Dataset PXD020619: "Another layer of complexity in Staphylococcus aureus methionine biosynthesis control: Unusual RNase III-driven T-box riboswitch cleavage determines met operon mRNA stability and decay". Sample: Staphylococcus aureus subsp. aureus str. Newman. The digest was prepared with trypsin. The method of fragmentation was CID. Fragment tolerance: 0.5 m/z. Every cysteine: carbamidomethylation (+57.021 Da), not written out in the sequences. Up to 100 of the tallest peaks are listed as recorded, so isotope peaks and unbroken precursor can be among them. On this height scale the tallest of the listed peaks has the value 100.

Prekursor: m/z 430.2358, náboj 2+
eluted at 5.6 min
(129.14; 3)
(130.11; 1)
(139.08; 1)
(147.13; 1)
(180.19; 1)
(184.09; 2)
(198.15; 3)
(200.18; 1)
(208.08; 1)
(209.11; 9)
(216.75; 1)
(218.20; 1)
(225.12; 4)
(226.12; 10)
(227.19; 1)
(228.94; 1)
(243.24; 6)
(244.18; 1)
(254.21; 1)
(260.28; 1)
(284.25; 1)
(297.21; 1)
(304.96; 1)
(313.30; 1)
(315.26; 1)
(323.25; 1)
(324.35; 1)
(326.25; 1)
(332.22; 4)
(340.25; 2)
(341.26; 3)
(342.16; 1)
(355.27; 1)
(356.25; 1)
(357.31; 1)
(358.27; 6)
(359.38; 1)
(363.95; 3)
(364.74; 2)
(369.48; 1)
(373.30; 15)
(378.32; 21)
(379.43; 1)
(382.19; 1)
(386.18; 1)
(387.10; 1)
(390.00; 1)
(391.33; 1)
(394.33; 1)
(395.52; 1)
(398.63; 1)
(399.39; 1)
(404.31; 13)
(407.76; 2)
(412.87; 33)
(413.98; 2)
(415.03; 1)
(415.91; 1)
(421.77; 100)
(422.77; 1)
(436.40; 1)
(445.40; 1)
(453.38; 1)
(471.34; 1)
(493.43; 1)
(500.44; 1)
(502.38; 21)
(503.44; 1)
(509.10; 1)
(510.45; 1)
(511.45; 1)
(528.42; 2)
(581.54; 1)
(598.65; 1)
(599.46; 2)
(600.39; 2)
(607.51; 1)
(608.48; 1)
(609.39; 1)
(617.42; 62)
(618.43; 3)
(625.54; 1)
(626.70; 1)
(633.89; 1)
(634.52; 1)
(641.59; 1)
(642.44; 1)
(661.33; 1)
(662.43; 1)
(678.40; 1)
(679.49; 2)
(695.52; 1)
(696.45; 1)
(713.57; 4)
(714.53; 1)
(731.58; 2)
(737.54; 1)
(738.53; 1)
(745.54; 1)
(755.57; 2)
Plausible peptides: {"NKDGINAK": "confident, 99%"}
Precursor mass error: +1.3 ppm | Explained intensity: 37% | Bonds covered: 5 of 7 | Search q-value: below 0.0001 | Neutral mass: 858.457 Da | Order taken from the database: G4-I5, N6-A7
Interpreted peaks: y1-18 (129.14); b2-18 (225.12); b2-17 (226.12); b2 (243.24); y3 (332.22); b3-17 (341.26); b3 (358.27); b3+i (359.38); y7^2 (373.30); y5 (502.38); y5+i (503.44); y6 (617.42); y6+i (618.43); b7 (713.57); b7+i (714.53)